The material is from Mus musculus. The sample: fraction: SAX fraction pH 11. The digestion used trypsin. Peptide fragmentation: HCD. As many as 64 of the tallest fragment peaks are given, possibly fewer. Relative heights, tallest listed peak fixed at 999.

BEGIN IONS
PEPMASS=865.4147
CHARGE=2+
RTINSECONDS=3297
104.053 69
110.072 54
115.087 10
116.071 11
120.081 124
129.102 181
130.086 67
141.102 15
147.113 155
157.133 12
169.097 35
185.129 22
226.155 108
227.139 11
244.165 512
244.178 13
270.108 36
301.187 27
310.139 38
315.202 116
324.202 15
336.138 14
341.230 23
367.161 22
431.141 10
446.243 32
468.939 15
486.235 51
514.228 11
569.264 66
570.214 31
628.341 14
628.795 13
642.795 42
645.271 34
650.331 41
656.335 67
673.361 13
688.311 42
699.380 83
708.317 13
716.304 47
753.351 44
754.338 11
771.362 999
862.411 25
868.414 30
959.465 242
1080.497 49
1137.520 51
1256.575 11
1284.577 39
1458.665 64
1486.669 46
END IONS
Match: LAREGEDPPDGFMAPK (99%)
Modifications: none
Elemental formula: C75H116N20O25S
Mass error: +0.4 ppm
Intensity explained: 89%
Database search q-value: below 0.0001
Measured neutral mass: 1728.815 Da
Peak identities: y1 147.113, y2 244.165, y3 315.202, y4 446.243, y6 650.331, y8 862.411, y9 959.465, b2 185.129, b3 341.230, b6 656.335, b7 771.362, b8 868.414, b10 1080.497, b11 1137.520, b11++ 569.264, b12 1284.577, b12++ 642.795, b13++ 708.317, b14 1486.669, y1-H2O 129.102, y1-NH3 130.086, y2-H2O 226.155, y2-NH3 227.139, b3-NH3 324.202, b7-H2O 753.351, b7-NH3 754.338, a2 157.133, a6 628.341, a14 1458.665, int AP-CO 141.102, int AP 169.097, int PDG 270.108, int DPP 310.139, int GFM 336.138, int PPDG 367.161, int EGED 431.141, int PPDGF 514.228, int PPDGFM 645.271, immonium M 104.053, immonium F 120.081